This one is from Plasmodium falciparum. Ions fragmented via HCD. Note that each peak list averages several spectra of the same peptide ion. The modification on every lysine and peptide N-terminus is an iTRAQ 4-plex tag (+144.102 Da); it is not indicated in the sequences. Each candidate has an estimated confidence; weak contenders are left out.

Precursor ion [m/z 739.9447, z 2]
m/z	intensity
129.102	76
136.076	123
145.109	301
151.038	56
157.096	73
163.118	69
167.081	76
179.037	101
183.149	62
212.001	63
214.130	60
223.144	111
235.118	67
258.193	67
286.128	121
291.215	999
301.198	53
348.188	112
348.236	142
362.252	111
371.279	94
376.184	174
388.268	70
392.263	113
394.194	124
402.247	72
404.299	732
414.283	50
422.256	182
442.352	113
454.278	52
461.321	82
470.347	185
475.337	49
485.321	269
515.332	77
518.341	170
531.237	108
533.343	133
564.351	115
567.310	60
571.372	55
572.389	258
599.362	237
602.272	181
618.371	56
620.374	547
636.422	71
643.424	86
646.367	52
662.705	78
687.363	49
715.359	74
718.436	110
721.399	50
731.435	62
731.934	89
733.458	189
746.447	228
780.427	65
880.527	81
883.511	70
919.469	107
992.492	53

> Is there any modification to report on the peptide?
No.

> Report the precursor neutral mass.
From (m/z − 1.00728) × 2 we get 1477.875 Da.

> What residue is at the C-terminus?
It is lysine (K).

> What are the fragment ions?
m/z 291.215: y1+ +K
m/z 404.299: y2+ +L
m/z 533.343: y3+ +E
m/z 620.374: y4+ +S
m/z 733.458: y5+ +I
m/z 880.527: y6+ +F
m/z 258.193: b1+ +I
m/z 371.279: b2+ +L
m/z 485.321: b3+ +N
m/z 599.362: b4+ +N
m/z 515.332: y3-H2O+
m/z 571.372: a4+
m/z 731.435: precursor-NH3++
m/z 348.188: int FIS
m/z 145.109: intact tag
m/z 731.934: precursor-NH3++ M+1

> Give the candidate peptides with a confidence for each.
ILNNFISELK
Confidence in the match: 0.99

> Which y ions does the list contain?
y1, y2, y3, y4, y5 and y6.

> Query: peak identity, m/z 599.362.
The peak at m/z 599.362 is b4+: the first 4 residues (ILNN), charge 1+.

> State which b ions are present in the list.
b1, b2, b3 and b4.

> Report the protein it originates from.
Uncharacterized protein PFD1115c (PFD1115c, Q8IFN0), residues 451 to 460.